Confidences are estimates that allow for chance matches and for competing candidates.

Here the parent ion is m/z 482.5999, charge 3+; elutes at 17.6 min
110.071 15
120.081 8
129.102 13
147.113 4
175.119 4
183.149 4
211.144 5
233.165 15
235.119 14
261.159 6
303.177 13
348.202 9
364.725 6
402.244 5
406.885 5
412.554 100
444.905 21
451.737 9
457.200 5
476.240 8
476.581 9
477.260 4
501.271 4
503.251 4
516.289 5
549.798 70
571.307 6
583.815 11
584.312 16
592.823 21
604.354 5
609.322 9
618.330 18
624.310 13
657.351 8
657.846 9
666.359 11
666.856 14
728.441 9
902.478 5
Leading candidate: LPHPVKEENVAGR
Estimated confidence: 0.99
Formula: C63H104N20O19
Share of listed intensity explained: 61%
Measured neutral mass: 1444.778 Da
Residues whose order the peaks leave open: K6-E8, A11-G12
Peak labels: 110.071 [imm H]; 175.119 [y1]; 183.149 [a2]; 211.144 [b2]; 303.177 [y3]; 348.202 [b3]; 402.244 [y4]; 412.554 [y11^3]; 444.905 [y12^3]; 451.737 [y8^2]; 501.271 [y9^2]; 516.289 [y5]; 549.798 [y10^2]; 609.322 [y11-H2O^2]; 618.330 [y11^2]; 657.846 [y12-H2O^2]; 666.856 [y12^2]; 902.478 [y8]

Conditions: Sample conditions: run type: standard. Fragmentation = HCD. The sample consists of synthetic peptides.